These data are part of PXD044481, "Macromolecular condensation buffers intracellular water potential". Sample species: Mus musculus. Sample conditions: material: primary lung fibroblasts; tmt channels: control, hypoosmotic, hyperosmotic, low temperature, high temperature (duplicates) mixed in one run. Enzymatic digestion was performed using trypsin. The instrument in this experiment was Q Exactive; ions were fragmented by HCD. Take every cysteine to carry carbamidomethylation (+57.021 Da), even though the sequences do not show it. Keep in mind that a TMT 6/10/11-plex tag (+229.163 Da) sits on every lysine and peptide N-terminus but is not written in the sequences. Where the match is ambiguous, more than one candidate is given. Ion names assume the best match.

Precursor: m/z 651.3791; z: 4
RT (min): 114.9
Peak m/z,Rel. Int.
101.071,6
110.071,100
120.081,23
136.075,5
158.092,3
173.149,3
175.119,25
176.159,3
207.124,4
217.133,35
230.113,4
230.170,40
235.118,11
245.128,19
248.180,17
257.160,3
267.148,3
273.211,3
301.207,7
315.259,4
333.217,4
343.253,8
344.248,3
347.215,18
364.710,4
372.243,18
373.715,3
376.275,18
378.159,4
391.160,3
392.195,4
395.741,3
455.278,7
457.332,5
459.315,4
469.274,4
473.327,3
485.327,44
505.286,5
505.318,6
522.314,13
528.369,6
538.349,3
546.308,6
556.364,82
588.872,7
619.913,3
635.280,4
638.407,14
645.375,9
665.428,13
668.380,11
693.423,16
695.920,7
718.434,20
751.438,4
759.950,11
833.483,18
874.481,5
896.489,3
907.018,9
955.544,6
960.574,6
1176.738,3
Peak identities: [(175.119, "y_1 +R"), (522.314, "y_4 +PHL"), (718.434, "y_6 +PV"), (538.349, "y_7 2+ +K"), (1176.738, "y_8 +T"), (588.872, "y_8 2+"), (638.407, "y_9 2+ +V"), (695.920, "y_10 2+ +D"), (759.950, "y_11 2+ +Q"), (833.483, "y_12 2+ +F"), (907.018, "y_13 2+ +F"), (955.544, "y_14 2+ +P"), (301.207, "b_1 +A"), (372.243, "b_2 +A"), (485.327, "b_3 +L"), (556.364, "b_4 +A"), (693.423, "b_5 +H"), (347.215, "b_5 2+"), (395.741, "b_6 2+ +P"), (469.274, "b_7 2+ +F"), (158.092, "y_1-NH3"), (505.286, "y_4-NH3"), (751.438, "y_11-NH3 2+"), (273.211, "a_1"), (344.248, "a_2"), (457.332, "a_3"), (528.369, "a_4"), (665.428, "a_5"), (207.124, "int. HP-CO"), (217.133, "int. PF-CO"), (235.118, "int. HP"), (245.128, "int. PF"), (391.160, "int. FQD"), (392.195, "int. PFF"), (459.315, "int. TK"), (635.280, "int. PFFQD"), (101.071, "imm Q"), (110.071, "imm H"), (120.081, "imm F"), (230.170, "cleaved tag")]
Match: AALAHPFFQDVTKPVPHLR (confidence 0.99)
Modifications: only the fixed ones
Calculated mass: 2601.4949 Da
Precursor error: -2.9 ppm
Share of listed intensity explained: 81%
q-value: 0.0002
Protein match: Cyclin-dependent kinase 2 (Cdk2, P97377)
Observed mass: 2601.487 Da
Probable co-eluting peptide: TASGVTQLADIYEK (3+, m/z 652.03): y_1 376.275, y_2 505.318, b_4 546.308, b_5 645.375, y_3 668.380, b_7 874.481, y_5 896.489